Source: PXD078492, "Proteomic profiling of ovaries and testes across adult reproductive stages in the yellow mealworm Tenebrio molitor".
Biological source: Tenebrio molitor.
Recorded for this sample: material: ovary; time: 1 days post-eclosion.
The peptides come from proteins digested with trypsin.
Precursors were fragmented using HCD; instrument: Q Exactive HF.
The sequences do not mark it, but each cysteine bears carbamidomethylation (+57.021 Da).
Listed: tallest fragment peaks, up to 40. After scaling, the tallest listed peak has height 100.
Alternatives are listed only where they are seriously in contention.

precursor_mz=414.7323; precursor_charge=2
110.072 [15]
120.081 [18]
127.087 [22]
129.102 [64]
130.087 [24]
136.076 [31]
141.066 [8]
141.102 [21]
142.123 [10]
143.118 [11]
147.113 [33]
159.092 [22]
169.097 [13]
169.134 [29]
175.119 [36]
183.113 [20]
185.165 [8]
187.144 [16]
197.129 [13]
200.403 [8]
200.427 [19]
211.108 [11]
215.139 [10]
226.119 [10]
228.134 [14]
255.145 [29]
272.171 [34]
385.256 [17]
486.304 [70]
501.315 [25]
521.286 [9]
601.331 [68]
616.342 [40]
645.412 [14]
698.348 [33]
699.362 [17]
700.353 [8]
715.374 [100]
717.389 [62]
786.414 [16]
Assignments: 175.119 y1 | 272.171 y2 | 385.256 y3 | 486.304 y4 | 601.331 y5 | 715.374 y6 | 228.134 b2 | 255.145 y2-NH3 | 698.348 y6-NH3 | 211.108 b2-NH3 | 187.144 internal TL-CO | 197.129 internal TL-H2O | 215.139 internal TL
Assignment: INDTLPR
How sure: high
Could also be: nothing close
PTMs: none
Chemical formula: C35H61N11O12
Calculated monoisotopic mass: 827.4501 Da
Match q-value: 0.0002